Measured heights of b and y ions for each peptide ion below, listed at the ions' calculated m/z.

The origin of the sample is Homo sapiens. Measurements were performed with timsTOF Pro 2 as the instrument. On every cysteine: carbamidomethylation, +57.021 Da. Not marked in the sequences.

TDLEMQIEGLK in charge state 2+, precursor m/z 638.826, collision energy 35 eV
217.082	33	b2+
317.218	44	y3+
330.166	27	b3+
446.261	32	y4+
459.209	41	b4+
559.345	43	y5+
590.249	33	b5+
687.404	90	y6+
718.308	21	b6+
818.444	55	y7+
831.392	14	b7+
947.487	100	y8+
960.434	20	b8+
1017.456	6	b9+
1060.571	78	y9+
1175.598	19	y10+

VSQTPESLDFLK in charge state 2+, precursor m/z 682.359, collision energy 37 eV
260.197	40	y2+
315.166	29	b3+
407.265	33	y3+
416.214	38	b4+
522.292	33	y4+
635.376	15	y5+
722.408	53	y6+
729.341	23	b7+
851.451	16	y7+
948.504	100	y8+
957.452	13	b9+
1049.551	63	y9+
1177.610	12	y10+
1264.642	20	y11+

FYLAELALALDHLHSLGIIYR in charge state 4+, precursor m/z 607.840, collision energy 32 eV
311.139	39	b2+
338.182	5	y2+
424.223	40	b3+
451.266	32	y3+
479.777	49	y8++
495.260	47	b4+
564.350	51	y4+
604.849	60	y10++
621.372	46	y5+
624.303	46	b5+
662.362	100	y11++
734.456	38	y6+
737.387	53	b6+
754.423	46	y13++
808.424	40	b7+
810.965	60	y14++
821.488	40	y7+
846.483	75	y15++
903.025	32	y16++
958.547	82	y8+
967.547	31	y17++
1003.065	62	y18++
1071.631	28	y9+

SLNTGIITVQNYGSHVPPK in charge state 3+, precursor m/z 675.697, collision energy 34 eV
563.786	52	y10++
663.844	100	y12++
720.386	53	y13++
912.984	98	y17++
998.505	24	y9+
1126.564	40	y10+